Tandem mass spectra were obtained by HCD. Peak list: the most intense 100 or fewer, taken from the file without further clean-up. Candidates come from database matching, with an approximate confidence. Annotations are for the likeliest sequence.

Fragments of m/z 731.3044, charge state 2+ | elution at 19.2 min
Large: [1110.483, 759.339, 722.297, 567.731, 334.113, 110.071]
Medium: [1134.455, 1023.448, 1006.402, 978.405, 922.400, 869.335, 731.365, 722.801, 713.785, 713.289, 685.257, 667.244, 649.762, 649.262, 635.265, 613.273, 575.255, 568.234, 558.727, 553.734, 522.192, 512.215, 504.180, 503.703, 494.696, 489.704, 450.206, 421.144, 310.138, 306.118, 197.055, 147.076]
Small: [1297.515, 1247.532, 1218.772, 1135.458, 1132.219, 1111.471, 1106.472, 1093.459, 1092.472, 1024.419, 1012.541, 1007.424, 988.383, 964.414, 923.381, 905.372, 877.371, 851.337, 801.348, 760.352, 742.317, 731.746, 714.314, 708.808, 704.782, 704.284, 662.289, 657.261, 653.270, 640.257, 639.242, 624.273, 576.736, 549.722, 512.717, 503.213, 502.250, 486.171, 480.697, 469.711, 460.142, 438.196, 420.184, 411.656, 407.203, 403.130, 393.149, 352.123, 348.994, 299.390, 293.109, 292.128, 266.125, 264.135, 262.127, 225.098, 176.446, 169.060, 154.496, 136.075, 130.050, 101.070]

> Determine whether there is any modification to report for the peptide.
Yes, the peptide carries acetylation on the N-terminus.

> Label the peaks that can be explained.
101.070 imm. Q, 110.071 imm. H, 130.050 a1, 136.075 imm. Y, 147.076 y1, 197.055 b2-18, 225.098 int HS, 266.125 int HQ, 292.128 y2-18, 293.109 y2-17, 310.138 y2, 334.113 b3-18, 352.123 b3, 420.184 y3-18, 421.144 b4-18, 438.196 y3, 450.206 int PSHQ, 503.703 b9-18^2, 522.192 b5-18, 567.731 b10-18^2, 568.234 b10-18^2 iso1, 575.255 y4, 576.736 b10^2, 613.273 int PSHQY, 624.273 y10^2, 649.262 b11-18^2, 649.762 b11-18^2 iso1, 662.289 y5, 685.257 b6-18, 722.297 parent-18^2, 722.801 parent-18^2 iso1, 742.317 y6-17, 759.339 y6, 869.335 b8-18, 905.372 y7-17, 922.400 y7, 1006.402 b9-18, 1023.448 y8, 1092.472 y9-18, 1093.459 y9-17, 1110.483 y9, 1134.455 b10-18, 1135.458 b10-18 iso1, 1247.532 y10, 1297.515 b11-18

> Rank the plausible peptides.
(ac)-DGHSTYPSHQYQ (high)

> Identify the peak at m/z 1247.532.
The identity of the m/z 1247.532 peak is y10: the last 10 residues (HSTYPSHQYQ), charge 1+.